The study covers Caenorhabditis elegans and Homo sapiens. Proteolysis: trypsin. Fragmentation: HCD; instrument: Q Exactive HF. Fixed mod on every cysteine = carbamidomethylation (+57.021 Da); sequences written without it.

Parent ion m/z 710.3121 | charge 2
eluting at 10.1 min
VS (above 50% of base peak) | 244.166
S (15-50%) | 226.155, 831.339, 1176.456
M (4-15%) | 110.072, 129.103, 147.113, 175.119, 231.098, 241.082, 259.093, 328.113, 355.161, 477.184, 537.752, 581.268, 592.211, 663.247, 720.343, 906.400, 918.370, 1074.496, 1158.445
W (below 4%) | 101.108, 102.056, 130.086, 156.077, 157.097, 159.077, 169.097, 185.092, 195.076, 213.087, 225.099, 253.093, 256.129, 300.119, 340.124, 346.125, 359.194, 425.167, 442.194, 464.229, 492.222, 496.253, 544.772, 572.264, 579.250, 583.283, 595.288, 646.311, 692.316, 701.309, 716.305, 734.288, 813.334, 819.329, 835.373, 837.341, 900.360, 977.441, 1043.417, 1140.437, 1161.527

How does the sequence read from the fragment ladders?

Taking the precursor at m/z 710.3121 with its charge of 2+, we get a neutral mass of 1418.610 Da.

y series, read from the C-terminus, beginning at water plus a proton (19.018):
y1 147.113: +128.095 = K
y2 244.166: +97.053 = P
y3 359.194: +115.028 = D
y4 496.253: +137.059 = H
y5 583.283: +87.030 = S
y6 720.343: +137.060 = H
y7 835.373: +115.030 = D
y8 906.400: +71.027 = A
y9 977.441: +71.041 = A
y10 1074.496: +97.055 = P
y11 1161.527: +87.031 = S
Taking the last y ion from MH+ leaves 258.09 = a gap consistent with E + E

Beginning at a proton (1.007), read the b ions from the N-terminus:
b2 259.093: +258.086 = a gap consistent with E + E
b3 346.125: +87.032 = S
b? 837.341: +491.216 = a stretch that the mass alone does not identify
b? 1176.456: +339.115 = a stretch that the mass alone does not identify
From the last b ion up to MH+ less water: 225.15 = a gap, perhaps K + P

So far the sequence reads {258.086}SPAADHSHDPK, with masses in place of the unread parts.

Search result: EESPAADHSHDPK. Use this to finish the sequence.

Gap 258.086 -> EE (258.085)
Whole peptide: calculated 1418.606 Da, measured 1418.610.

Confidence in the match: secure, 99%
Fragment ions:
y_1: 147.113
y_2: 244.166
y_3: 359.194
y_4: 496.253
y_5: 583.283
y_6: 720.343
y_7: 835.373
y_8: 906.400
y_9: 977.441
y_10: 1074.496
y_10^2+: 537.752
y_11: 1161.527
y_11^2+: 581.268
b_2: 259.093
b_3: 346.125
b_8: 837.341
b_11: 1176.456
y_1-H2O: 129.103
y_1-NH3: 130.086
y_2-H2O: 226.155
y_11-H2O^2+: 572.264
b_2-H2O: 241.082
b_3-H2O: 328.113
b_4-H2O: 425.167
b_8-H2O: 819.329
b_10-H2O: 1043.417
b_11-H2O: 1158.445
a_1: 102.056
a_2: 231.098
p-H2O^2+: 701.309
int(SP-CO): 157.097
int(PA): 169.097
int(SP): 185.092
int(DP): 213.087
int(HS): 225.099
int(DH): 253.093
int(SPA): 256.129
int(DHS): 340.124
int(PAAD): 355.161
int(DHSH): 477.184
int(PAADH): 492.222
int(PAADHS): 579.250
imm. K: 101.108
imm. H: 110.072